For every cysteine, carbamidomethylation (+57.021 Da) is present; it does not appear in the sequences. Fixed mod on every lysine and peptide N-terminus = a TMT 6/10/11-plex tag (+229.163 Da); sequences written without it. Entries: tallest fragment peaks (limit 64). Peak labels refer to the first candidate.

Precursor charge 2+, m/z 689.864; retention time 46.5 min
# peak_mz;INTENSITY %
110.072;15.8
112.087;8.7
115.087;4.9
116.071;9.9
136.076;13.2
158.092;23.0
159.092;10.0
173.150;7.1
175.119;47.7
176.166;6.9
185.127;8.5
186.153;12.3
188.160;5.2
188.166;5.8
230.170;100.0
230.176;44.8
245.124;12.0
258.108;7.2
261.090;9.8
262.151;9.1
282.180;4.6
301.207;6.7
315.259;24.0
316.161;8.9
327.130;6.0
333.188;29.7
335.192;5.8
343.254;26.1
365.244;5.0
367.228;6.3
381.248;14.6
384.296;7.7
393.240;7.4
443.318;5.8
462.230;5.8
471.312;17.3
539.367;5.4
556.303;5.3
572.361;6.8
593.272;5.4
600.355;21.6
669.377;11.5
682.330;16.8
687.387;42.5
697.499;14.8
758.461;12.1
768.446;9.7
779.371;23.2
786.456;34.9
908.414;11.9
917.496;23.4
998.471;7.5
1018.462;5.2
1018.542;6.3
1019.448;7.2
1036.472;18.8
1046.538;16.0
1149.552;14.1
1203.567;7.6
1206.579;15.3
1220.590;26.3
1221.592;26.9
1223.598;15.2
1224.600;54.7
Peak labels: 175.119 y1+ +R; 262.151 y2+ +S; 333.188 y3+ +A; 462.230 y4+ +E; 593.272 y5+ +M; 779.371 y7+ +SV; 908.414 y8+ +E; 1036.472 y9+ +Q; 343.254 b1+ +L; 471.312 b2+ +Q; 600.355 b3+ +E; 687.387 b4+ +S; 786.456 b5+ +V; 917.496 b6+ +M; 1046.538 b7+ +E; 158.092 y1-NH3+; 245.124 y2-NH3+; 316.161 y3-NH3+; 1018.462 y9-H2O+; 1019.448 y9-NH3+; 669.377 b4-H2O+; 768.446 b5-H2O+; 315.259 a1+; 443.318 a2+; 572.361 a3+; 758.461 a5+; 1018.542 a7+; 258.108 int(QE); 261.090 int(ME); 112.087 R-NH3 immonium; 230.170 cleaved tag
Match: LQESVMEASR
Reliability: 99%
Lower-ranked matches: n/a
Chemical formula: C54[13C]4H100N15[15N]O20S
Theoretical neutral mass: 1377.7125 Da
Bond coverage: 9 of 9
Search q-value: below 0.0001
Species: Homo sapiens
Neutral mass: 1377.713 Da

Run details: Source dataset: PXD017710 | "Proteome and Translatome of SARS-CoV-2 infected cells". Organism of origin: Homo sapiens. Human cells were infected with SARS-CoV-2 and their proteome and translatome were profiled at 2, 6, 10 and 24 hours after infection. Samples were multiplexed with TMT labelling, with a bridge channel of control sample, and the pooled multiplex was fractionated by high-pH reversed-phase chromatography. Sample conditions: run type: fraction series; material: cells; fraction: 3. Proteolysis was carried out with trypsin. Spectra were recorded on Q Exactive HF using HCD fragmentation.